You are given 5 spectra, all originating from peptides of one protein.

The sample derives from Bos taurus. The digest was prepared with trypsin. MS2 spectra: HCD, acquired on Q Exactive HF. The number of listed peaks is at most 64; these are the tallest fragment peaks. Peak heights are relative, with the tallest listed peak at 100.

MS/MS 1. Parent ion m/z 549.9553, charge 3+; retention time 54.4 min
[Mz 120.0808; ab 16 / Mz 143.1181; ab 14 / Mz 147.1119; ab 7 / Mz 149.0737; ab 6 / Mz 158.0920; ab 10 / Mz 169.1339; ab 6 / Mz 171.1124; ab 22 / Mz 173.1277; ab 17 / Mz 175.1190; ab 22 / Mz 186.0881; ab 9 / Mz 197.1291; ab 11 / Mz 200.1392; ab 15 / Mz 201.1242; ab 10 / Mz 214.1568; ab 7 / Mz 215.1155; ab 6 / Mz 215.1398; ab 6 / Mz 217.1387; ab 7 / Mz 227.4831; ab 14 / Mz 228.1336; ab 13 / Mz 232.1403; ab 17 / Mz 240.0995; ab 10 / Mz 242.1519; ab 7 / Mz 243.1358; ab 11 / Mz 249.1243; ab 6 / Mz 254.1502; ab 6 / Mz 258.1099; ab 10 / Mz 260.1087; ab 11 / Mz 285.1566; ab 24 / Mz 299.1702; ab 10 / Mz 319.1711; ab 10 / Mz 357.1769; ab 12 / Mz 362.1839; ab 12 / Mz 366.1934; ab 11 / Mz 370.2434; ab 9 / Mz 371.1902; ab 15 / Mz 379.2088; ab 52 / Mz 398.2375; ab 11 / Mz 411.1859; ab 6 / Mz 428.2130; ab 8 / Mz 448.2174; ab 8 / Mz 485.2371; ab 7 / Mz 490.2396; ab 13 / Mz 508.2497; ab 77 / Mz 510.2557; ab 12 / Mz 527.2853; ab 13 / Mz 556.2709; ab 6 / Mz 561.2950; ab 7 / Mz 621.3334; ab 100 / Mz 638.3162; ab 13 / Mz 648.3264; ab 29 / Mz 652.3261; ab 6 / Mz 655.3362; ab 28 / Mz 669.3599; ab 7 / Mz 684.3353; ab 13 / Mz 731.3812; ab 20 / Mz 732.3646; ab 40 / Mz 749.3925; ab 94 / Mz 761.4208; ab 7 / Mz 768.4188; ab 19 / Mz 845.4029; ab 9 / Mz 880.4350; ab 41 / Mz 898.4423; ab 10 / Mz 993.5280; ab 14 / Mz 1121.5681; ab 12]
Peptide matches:
1. VANLEQLMQLEFGR: 99%
Marked peaks:
621.3334 y5
749.3925 y6
508.2497 y4
379.2088 y3
880.4350 y7
732.3646 y6-NH3
655.3362 b6
285.1566 b3
171.1124 b2
175.1190 y1
731.3812 y6-H2O
768.4188 b7
232.1403 y2
120.0808 F immonium
200.1392 internal NL-CO
371.1902 internal LEQ
993.5280 y8
143.1181 a2
490.2396 y4-H2O
527.2853 b5
228.1336 internal NL
638.3162 b6-NH3
357.1769 internal NLE
510.2557 b5-NH3
362.1839 y3-NH3
1121.5681 y9
398.2375 b4
243.1358 internal LE
366.1934 y6-H2O^2
240.0995 internal EQ-H2O
299.1702 internal ANL
258.1099 internal EQ
158.0920 y1-NH3
186.0881 internal AN
370.2434 a4
428.2130 internal ANLE
485.2371 internal NLEQ
561.2950 y9^2
242.1519 internal QL
214.1568 internal QL-CO
215.1398 internal LE-CO
215.1155 y2-NH3

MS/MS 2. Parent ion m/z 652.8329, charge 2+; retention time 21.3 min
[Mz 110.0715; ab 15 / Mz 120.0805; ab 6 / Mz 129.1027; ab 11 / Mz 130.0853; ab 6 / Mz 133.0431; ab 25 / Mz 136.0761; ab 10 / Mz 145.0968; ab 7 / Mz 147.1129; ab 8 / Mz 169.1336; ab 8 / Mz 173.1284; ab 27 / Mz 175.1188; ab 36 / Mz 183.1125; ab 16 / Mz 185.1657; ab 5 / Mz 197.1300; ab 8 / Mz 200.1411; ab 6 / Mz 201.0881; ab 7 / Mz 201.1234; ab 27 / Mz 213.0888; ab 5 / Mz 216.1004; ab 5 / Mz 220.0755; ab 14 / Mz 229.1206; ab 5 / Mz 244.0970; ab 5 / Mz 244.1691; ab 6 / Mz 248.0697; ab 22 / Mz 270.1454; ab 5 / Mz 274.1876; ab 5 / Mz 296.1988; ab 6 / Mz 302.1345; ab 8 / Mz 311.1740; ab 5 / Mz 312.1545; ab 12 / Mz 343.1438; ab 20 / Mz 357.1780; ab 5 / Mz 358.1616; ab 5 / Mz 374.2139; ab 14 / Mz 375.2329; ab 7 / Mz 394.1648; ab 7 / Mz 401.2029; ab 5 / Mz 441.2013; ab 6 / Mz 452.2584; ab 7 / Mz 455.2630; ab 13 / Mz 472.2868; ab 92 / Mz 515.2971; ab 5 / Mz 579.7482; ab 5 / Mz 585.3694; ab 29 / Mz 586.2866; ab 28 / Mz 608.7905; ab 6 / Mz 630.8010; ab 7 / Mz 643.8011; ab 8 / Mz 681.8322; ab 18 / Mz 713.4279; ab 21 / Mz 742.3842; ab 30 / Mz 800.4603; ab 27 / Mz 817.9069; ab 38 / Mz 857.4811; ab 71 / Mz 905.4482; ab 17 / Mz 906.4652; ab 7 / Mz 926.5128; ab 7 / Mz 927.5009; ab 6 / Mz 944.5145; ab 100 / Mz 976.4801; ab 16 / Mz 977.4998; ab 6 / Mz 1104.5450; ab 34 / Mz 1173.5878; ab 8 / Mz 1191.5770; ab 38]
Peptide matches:
1. ISC(+57.02)SGSQLPTVR: 99%
Marked peaks:
944.5145 y9
472.2868 y4
857.4811 y8
1191.5770 y11
175.1188 y1
1104.5450 y10
585.3694 y5
201.1234 b2
173.1284 a2
800.4603 y7
133.0431 C(cam) immonium
248.0697 internal SC(+57.02)
713.4279 y6
343.1438 b3-H2O
183.1125 b2-H2O
220.0755 internal SC(+57.02)-CO
455.2630 y4-NH3
375.2329 y3
274.1876 y2

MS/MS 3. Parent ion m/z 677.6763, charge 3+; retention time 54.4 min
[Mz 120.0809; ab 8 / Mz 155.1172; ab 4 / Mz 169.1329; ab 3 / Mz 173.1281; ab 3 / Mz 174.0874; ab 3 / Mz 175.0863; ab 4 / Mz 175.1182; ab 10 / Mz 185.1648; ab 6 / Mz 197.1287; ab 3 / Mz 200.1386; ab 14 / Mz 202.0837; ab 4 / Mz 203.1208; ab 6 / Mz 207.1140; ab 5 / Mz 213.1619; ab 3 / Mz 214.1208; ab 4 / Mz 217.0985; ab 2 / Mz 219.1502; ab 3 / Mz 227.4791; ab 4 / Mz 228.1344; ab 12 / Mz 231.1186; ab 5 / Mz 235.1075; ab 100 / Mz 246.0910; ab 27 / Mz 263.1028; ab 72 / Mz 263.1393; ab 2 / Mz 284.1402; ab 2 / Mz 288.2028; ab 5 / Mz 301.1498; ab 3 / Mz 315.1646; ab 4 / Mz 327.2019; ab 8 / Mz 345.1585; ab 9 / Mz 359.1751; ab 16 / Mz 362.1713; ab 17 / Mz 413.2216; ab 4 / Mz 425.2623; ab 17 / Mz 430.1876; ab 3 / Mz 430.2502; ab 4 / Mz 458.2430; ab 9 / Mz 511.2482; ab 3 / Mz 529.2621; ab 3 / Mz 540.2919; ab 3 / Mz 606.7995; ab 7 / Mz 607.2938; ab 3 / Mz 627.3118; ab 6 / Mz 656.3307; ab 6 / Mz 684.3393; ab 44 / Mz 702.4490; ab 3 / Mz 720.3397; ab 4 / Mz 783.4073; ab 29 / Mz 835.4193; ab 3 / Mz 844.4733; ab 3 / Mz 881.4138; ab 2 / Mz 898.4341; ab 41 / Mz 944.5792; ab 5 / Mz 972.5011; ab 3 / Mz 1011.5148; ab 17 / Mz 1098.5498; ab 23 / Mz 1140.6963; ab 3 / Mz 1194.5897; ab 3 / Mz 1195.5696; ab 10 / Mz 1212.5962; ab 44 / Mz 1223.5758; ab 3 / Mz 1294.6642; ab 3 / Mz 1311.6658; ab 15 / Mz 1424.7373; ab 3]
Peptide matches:
1. DFVMNLVNSLDVGSDHIR: 90%
Marked peaks:
235.1075 a2
263.1028 b2
1212.5962 y11
684.3393 y6
898.4341 y8
783.4073 y7
246.0910 internal MN
1098.5498 y10
362.1713 b3
425.2623 y3
1011.5148 y9
359.1751 internal MNL
1311.6658 y12
200.1386 internal NL-CO
228.1344 internal NL
175.1182 y1
1195.5696 y11-NH3
345.1585 internal VMN
458.2430 internal VMNL
327.2019 internal NLV
120.0809 F immonium
606.7995 y11^2
656.3307 y12^2
627.3118 y5
288.2028 y2
720.3397 b6
202.0837 internal NS
315.1646 internal NSL
301.1498 internal VNS
540.2919 y4
835.4193 y15^2
174.0874 internal NS-CO
1194.5897 y11-H2O
1424.7373 y13
881.4138 y8-NH3

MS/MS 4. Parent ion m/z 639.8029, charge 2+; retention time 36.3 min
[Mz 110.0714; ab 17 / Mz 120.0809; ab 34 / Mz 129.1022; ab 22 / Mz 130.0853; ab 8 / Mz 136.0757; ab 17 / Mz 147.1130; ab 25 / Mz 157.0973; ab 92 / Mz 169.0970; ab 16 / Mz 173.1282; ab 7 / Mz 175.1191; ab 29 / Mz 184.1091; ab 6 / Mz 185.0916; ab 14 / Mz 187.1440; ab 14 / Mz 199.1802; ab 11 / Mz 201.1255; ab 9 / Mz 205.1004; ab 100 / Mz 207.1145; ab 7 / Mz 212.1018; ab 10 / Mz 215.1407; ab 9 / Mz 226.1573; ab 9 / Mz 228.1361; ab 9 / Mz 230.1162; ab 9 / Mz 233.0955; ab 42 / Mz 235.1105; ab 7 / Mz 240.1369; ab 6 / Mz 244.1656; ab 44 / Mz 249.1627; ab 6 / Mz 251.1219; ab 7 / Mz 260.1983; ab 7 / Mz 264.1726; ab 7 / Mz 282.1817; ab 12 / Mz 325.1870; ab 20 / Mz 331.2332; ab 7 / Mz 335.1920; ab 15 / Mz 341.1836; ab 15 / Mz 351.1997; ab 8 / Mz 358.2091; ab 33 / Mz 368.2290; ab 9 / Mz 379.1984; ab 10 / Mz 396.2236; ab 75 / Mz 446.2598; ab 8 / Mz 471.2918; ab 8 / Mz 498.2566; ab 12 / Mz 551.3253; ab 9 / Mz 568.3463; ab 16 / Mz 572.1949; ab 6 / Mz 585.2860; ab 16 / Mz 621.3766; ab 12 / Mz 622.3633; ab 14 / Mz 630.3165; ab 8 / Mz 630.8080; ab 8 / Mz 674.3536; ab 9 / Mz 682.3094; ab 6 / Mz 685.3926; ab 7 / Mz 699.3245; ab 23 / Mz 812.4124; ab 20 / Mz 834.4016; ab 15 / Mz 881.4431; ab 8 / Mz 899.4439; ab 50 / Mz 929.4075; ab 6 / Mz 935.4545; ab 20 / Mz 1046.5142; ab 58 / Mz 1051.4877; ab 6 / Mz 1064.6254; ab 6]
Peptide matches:
1. TMFSLNSYSTK: 99%
Marked peaks:
205.1004 a2
1046.5142 y9
899.4439 y8
233.0955 b2
120.0809 F immonium
147.1130 y1
699.3245 y6
129.1022 y1-H2O
812.4124 y7
136.0757 Y immonium
585.2860 y5
335.1920 y3
498.2566 y4
130.0853 y1-NH3
881.4431 y8-H2O
682.3094 y6-NH3

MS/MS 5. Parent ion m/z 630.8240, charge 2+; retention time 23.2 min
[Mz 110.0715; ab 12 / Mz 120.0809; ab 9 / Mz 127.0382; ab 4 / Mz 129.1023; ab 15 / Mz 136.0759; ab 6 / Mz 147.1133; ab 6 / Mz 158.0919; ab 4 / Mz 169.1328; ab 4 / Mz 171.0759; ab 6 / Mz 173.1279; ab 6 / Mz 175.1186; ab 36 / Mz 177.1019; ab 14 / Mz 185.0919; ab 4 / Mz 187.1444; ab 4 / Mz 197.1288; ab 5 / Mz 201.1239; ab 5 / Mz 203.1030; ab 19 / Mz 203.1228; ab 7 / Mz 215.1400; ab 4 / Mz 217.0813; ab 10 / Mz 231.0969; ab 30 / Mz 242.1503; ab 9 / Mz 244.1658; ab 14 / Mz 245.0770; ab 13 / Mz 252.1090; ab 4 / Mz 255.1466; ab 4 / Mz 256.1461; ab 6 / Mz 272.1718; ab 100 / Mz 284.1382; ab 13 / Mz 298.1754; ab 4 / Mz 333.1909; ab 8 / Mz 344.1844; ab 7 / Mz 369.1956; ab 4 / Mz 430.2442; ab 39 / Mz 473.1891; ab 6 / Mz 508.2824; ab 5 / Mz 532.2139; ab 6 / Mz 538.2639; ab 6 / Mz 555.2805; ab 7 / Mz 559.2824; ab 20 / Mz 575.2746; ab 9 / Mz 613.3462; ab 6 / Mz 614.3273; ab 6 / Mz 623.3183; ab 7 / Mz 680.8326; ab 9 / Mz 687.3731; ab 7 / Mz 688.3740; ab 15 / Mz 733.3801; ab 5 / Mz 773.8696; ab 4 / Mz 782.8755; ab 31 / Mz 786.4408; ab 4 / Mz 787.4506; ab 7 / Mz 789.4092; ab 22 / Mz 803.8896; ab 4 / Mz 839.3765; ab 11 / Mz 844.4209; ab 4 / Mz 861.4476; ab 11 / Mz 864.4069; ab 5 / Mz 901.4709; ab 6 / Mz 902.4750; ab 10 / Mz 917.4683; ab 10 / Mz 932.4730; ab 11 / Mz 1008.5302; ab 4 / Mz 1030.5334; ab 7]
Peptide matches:
1. TELQTITSDPR: 99%
Marked peaks:
272.1718 y2
175.1186 y1
231.0969 b2
789.4092 y7
203.1030 a2
917.4683 y8
575.2746 y5
555.2805 b5-H2O
344.1844 b3
158.0919 y1-NH3
255.1466 y2-NH3

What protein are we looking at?
Collagen alpha-3(VI) chain (COL6A3, E1BB91).